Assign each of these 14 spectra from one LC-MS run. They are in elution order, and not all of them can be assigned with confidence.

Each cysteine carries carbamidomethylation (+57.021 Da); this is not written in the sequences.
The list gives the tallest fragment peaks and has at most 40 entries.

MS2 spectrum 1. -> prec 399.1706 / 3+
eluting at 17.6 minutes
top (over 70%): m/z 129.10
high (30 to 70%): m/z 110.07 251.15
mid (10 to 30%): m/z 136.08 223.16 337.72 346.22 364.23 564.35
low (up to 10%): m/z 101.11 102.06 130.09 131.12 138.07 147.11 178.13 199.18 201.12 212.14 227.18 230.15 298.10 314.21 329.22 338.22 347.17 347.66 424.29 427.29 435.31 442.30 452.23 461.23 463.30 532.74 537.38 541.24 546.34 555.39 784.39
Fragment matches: nothing assigned
Proposed peptide: no peptide assigned

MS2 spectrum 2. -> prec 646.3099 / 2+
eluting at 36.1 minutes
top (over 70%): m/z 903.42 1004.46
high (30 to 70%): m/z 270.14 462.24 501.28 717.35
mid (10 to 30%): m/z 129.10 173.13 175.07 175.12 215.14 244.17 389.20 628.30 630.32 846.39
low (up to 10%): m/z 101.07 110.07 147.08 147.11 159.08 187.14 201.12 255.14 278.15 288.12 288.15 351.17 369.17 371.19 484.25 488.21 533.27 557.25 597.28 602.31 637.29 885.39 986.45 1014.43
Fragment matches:
- 175.12: y1
- 717.35: b7
- 637.29: p-H2O++
- 101.07: Imm-Q
Proposed peptide: TELGSQTPESSR (0.20); TGSERVAQQCR (0.10)
Another sequence also explains some of the peaks.

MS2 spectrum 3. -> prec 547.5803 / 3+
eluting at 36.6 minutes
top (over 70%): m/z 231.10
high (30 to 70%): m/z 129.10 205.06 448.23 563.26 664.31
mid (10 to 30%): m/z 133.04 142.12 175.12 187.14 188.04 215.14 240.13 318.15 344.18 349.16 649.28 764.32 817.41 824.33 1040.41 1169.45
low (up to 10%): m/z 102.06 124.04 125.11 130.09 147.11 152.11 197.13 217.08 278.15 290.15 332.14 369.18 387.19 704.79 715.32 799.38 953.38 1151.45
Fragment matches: nothing assigned
Proposed peptide: no reliable match

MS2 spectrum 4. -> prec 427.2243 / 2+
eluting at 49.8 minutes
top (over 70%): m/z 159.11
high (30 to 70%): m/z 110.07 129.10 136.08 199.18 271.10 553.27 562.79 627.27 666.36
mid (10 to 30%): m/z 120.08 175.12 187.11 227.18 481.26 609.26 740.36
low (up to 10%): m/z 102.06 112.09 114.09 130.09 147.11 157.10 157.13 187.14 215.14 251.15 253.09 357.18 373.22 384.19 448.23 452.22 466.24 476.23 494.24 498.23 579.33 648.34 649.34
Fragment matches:
- 271.10: y2
- 627.27: y6
- 740.36: y7
- 227.18: b2
- 253.09: y2-H2O
- 609.26: y6-H2O
- 199.18: a2
- 357.18: internal-SPAT
- 110.07: Imm-H
Proposed peptide: LLSPATDH (0.45)

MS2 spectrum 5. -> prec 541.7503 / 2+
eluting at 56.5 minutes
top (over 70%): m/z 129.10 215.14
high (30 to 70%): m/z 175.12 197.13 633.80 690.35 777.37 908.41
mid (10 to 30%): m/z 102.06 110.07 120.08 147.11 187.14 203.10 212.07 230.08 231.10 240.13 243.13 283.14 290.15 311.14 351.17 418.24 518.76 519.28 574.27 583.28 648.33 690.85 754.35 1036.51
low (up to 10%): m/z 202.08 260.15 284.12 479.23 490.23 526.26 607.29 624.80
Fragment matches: nothing assigned
Proposed peptide: none found

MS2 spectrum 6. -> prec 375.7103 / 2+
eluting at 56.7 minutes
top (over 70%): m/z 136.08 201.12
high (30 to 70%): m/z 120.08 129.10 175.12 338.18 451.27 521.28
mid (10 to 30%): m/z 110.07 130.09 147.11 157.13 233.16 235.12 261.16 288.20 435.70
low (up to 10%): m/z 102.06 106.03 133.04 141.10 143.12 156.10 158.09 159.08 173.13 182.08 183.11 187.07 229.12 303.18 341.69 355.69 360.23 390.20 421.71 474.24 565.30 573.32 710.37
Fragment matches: nothing assigned
Proposed peptide: none found

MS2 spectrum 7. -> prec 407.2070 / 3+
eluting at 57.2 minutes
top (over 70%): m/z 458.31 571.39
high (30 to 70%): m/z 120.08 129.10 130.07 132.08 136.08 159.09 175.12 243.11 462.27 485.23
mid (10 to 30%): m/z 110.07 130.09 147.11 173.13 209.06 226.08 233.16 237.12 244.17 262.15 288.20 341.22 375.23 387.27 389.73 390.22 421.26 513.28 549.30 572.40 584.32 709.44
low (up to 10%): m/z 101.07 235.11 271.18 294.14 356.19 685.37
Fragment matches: nothing assigned
Proposed peptide: unidentified

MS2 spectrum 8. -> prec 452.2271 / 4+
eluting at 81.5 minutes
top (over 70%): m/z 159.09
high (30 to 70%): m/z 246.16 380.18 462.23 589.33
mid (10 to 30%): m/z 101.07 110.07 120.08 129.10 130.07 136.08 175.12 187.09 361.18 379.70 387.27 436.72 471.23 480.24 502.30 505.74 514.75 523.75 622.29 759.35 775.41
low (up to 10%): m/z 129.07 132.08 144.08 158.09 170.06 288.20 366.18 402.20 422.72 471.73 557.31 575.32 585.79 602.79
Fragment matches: nothing assigned
Proposed peptide: unknown

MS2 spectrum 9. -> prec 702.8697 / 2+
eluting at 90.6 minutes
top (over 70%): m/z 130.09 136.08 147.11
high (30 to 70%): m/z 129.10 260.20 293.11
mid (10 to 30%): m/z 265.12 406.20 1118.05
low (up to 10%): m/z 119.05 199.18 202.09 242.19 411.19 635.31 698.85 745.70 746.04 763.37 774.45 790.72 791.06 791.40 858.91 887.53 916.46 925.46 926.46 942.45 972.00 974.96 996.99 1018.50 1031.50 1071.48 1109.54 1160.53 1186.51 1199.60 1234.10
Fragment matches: nothing assigned
Proposed peptide: unassigned

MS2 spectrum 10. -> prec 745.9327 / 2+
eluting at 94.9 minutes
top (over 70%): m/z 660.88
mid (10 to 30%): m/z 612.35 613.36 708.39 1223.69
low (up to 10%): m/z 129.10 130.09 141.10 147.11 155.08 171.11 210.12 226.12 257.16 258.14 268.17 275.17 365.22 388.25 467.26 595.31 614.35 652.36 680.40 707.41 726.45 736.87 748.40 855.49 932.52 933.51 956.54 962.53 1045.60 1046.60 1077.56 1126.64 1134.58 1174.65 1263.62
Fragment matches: nothing assigned
Proposed peptide: none found

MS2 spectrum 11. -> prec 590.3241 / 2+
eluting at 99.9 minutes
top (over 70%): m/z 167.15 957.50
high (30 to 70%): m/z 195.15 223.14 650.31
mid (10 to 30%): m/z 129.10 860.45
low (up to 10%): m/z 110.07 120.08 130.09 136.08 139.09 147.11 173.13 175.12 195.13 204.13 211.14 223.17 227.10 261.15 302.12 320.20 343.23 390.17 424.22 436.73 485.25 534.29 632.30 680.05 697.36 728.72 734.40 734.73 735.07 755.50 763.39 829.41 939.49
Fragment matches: nothing assigned
Proposed peptide: unidentified

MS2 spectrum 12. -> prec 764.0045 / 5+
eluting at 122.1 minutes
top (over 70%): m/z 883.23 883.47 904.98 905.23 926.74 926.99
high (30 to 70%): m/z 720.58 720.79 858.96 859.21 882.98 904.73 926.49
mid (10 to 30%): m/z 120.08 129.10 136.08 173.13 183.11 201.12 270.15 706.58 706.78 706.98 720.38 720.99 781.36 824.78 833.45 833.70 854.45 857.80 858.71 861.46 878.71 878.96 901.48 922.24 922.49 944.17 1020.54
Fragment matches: nothing assigned
Proposed peptide: no reliable match

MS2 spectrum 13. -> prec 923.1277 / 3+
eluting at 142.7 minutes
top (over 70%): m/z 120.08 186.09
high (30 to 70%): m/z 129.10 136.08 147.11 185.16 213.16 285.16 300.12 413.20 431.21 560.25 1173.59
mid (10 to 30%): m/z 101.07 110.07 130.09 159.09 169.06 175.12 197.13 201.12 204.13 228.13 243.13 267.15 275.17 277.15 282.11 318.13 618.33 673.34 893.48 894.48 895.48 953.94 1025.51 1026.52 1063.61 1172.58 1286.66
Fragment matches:
- 147.11: y1
- 213.16: b2
- 129.10: y1-H2O
- 130.09: y1-NH3
- 618.33: b5-H2O
- 185.16: a2
- 285.16: internal-VQG
- 101.07: Imm-Q
- 120.08: Imm-F
- 159.09: Imm-W
Proposed peptide: VIFFELILDNMGEEVQGQEDWKK (0.35)

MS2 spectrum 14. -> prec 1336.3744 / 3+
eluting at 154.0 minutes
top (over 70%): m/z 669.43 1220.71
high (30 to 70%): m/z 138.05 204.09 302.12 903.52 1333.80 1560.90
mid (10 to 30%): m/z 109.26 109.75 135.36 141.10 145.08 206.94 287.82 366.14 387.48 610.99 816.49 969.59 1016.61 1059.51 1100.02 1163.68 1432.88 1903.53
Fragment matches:
- 669.43: y6
- 816.49: y7
- 903.52: y8
- 1016.61: y9
- 1163.68: y10
- 1220.71: y11
- 1333.80: y12
- 1432.88: y13
- 1560.90: y15
Proposed peptide: ESLPTATTYSAHLVNDFICGGVLGAVLGFLSFPINVVK (0.60)

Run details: Species sampled: Mus musculus. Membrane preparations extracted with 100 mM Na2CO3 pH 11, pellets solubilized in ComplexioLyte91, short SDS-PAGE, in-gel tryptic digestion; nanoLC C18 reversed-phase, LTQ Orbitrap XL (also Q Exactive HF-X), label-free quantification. Conditions of this sample: genotype: wild type; material: kidney; extract: integral membrane fraction (carbonate-extracted); time: adult. The protease here was trypsin.